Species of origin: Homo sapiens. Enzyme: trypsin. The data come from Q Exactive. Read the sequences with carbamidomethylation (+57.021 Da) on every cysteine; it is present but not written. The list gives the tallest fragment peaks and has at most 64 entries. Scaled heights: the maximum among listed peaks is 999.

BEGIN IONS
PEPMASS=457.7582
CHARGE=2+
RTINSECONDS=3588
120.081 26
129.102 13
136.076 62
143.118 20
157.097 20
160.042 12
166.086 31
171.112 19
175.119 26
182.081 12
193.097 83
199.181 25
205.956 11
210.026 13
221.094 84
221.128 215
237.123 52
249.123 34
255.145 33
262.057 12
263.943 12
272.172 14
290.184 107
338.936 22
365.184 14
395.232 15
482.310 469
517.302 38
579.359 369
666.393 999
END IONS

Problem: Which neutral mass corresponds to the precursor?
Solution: 913.502 Da [(m/z − 1.00728) × 2].

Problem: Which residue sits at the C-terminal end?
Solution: That is arginine (R).

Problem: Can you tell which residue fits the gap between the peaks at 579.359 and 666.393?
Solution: Between the peaks lies a gap of 87.034, matching serine (S), for which the residue mass is 87.032.

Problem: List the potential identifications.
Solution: TFSPPLPR (high, 99%)

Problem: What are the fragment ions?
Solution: 175.119 y1, 272.172 y2, 482.310 y4, 579.359 y5, 290.184 y5²⁺, 666.393 y6, 249.123 b2, 255.145 y2-NH3, 221.128 a2, 395.232 internal SPPL, 120.081 Imm-F

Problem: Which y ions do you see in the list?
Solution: y1, y2, y4, y5 and y6.

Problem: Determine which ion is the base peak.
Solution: That's y6 at m/z 666.393, in other words the last 6 residues (SPPLPR), charge 1+.

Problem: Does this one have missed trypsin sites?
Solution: No missed sites.